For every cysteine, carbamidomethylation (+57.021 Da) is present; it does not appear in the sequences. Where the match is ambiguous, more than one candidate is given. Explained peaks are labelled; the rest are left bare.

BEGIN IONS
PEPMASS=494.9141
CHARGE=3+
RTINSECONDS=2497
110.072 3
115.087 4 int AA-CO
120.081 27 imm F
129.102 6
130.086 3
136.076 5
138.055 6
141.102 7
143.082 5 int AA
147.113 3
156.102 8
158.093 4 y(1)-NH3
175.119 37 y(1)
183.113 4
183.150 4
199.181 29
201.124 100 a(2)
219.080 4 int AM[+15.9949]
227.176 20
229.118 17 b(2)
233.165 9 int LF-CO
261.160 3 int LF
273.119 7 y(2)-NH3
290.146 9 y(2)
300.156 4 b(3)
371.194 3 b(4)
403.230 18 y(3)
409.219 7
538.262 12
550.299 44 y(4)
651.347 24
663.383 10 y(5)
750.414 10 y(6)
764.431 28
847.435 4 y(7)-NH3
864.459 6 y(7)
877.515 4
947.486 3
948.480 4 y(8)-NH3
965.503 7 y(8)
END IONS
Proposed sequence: DIAAM[+15.9949]TNSLFIDR [99%]
Modified residues: oxidation on M5 | Monoisotopic mass: 1481.7184 Da | Explained intensity: 66% | Cleavages seen: 11 of 12 | Protein: Tektin-4 (TEKT4, Q8WW24) | Position in protein: 403-415 | Protein's organism: Homo sapiens | Order not shown by the fragments: D1-I2

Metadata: The analysed material came from Homo sapiens. enzyme=trypsin. Dissociation method: HCD.